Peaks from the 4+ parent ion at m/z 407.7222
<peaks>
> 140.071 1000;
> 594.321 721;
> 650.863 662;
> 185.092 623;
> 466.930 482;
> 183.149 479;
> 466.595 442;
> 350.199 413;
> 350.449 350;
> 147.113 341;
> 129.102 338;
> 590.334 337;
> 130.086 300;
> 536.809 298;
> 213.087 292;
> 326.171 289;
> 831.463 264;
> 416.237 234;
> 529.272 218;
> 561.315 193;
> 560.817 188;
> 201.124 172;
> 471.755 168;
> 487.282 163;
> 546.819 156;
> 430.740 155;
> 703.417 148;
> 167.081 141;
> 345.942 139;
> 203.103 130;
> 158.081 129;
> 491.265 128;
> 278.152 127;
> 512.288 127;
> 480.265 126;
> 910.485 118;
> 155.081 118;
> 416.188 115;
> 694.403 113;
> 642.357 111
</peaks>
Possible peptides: {"ETPLDLQHRLFMK": 0.99}
Modified residues: none
Elemental formula: C73H118N20O20S
Error: +2.8 ppm
Matched intensity: 55%
Bonds covered: 9 of 12
Organism: Homo sapiens
Neutral mass: 1626.860 Da
Assignments:
- y1-H2O, 129.102
- y1-NH3, 130.086
- y1, 147.113
- a2, 203.103
- b2-H2O, 213.087
- y2, 278.152
- internal PLD, 326.171
- y11++++, 350.199
- y11++++ isotope, 350.449
- y6++, 416.237
- y11+++, 466.595
- y11+++ isotope, 466.930
- y7-NH3++, 471.755
- y7++, 480.265
- y8++, 536.809
- y9++, 594.321
- y10++, 650.863
- y5, 694.403
- y6, 831.463

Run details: Species: Homo sapiens. The sample: strain: U2OS; treatment: untreated; time: 0 h; extract: His10-SUMO-2 conjugate purification (denaturing). Proteins were proteolysed with trypsin. Fragmented by HCD.